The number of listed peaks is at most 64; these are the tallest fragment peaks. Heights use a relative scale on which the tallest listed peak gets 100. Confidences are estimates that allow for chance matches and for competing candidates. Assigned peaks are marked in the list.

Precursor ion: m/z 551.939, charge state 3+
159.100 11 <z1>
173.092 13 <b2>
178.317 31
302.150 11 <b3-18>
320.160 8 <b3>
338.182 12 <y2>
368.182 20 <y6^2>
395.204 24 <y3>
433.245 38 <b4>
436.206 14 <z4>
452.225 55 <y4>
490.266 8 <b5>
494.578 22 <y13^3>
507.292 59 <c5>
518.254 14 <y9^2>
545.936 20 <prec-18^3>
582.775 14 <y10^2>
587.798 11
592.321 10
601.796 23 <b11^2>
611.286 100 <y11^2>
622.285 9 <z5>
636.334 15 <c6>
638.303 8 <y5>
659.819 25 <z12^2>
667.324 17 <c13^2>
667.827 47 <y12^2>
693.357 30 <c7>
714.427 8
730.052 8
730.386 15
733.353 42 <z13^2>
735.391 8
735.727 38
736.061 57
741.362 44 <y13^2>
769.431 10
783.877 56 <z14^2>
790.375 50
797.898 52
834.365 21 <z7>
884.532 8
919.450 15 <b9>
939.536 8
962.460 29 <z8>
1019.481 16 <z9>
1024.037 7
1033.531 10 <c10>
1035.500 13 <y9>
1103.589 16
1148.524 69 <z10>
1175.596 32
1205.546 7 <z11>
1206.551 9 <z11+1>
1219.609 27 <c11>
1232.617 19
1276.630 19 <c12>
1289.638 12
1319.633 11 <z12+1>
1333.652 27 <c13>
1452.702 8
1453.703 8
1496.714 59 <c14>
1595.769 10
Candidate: ATFLGEGKDPWGGYR
Confidence: secure
PTMs: none
Calculated monoisotopic mass: 1652.7947 Da
Share of listed intensity explained: 72%
Bond coverage: 14 of 14
Precursor neutral mass: 1652.795 Da
Residues the ladder does not order: none

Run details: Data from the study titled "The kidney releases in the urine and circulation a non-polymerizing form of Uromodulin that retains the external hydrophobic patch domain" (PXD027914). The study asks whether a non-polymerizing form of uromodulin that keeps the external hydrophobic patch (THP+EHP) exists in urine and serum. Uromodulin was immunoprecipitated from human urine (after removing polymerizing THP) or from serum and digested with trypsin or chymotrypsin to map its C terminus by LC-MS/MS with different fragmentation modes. Recorded for this sample: organism: Homo sapiens; method: Orbitrap Fusion Lumos, trypsin digest, EThcD. Protease used: trypsin. Fragmentation was carried out by EThcD.